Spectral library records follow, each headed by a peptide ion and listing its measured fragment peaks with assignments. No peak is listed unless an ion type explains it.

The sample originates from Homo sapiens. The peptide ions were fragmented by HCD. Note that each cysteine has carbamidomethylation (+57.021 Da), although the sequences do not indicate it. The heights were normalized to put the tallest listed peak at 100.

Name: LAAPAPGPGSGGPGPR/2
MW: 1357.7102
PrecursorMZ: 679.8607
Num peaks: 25
141.102 11 internal AP-CO
155.081 6 internal PG
157.133 6 a2
169.097 21 internal AP
175.119 7 y1
185.128 24 b2
240.133 11 internal AAP
256.165 8 b3
311.170 5 internal AAPA
323.172 3 internal PAPG
353.217 6 b4
391.201 18 y9++
419.710 6 y10++
424.256 4 b5
459.231 3 y11-H2O++
468.237 100 y11++
483.261 3 y5
503.755 7 y12++
552.283 14 y13++
587.801 7 y14++
781.393 12 y9
838.411 10 y10
935.467 52 y11
1006.501 7 y12
1103.557 15 y13
P(correct): 99%

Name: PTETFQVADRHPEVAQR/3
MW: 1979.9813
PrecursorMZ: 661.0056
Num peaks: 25
110.072 16 immonium H
120.081 15 immonium F
171.113 26 a2
175.119 21 y1
181.098 10 b2-H2O
199.108 26 b2
310.141 17 b3-H2O
429.200 8 b4
473.284 9 y4
496.774 44 y8++
589.808 9 y10++
602.330 7 y5
639.342 18 y11++
655.333 16 prec-NH3+++
690.334 6 b12++
699.381 23 y6
703.371 26 y12++
746.356 6 b13-NH3++
776.907 32 y13++
827.428 46 y14++
882.952 7 y15-H2O++
891.952 55 y15++
892.451 78 y15++ isotope
933.462 25 y16-H2O++
942.475 100 y16++
P(correct): 99%

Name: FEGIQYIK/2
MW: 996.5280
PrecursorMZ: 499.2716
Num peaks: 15
120.081 100 immonium F
129.102 4 y1-H2O
130.086 5 y1-NH3
136.076 6 immonium Y
147.113 13 y1
249.124 73 a2
260.198 4 y2
277.119 19 b2
299.173 22 internal GIQ
334.144 5 b3
423.260 4 y3
462.234 18 internal GIQY
551.316 4 y4
721.424 72 y6
850.466 21 y7
P(correct): 99%

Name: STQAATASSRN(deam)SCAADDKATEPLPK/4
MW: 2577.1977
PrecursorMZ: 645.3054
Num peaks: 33
101.071 34 immonium Q
129.101 13 y1-H2O
143.081 23 internal AA
145.097 9 internal AT-CO
147.112 8 y1
155.081 14 internal AT-H2O
161.092 38 a2
171.076 26 b2-H2O
172.107 13 internal QA-CO
173.092 10 internal AT
189.087 33 b2
200.103 13 internal QA
230.114 14 internal TQ
244.165 100 y2
299.134 25 b3-H2O
317.145 12 b3
388.181 12 b4
442.265 8 y8++
454.302 25 y4
499.780 13 y9++
500.278 13 y9++ isotope
640.806 6 prec-H2O++++
649.974 14 y18+++
673.653 16 y19+++
684.397 13 y6
707.333 26 y20+++
731.015 38 y21+++
754.693 43 y22+++
797.384 13 y23+++
974.457 14 y18++
998.549 6 y9
1009.966 19 y19++
1113.577 6 y10
P(correct): 99%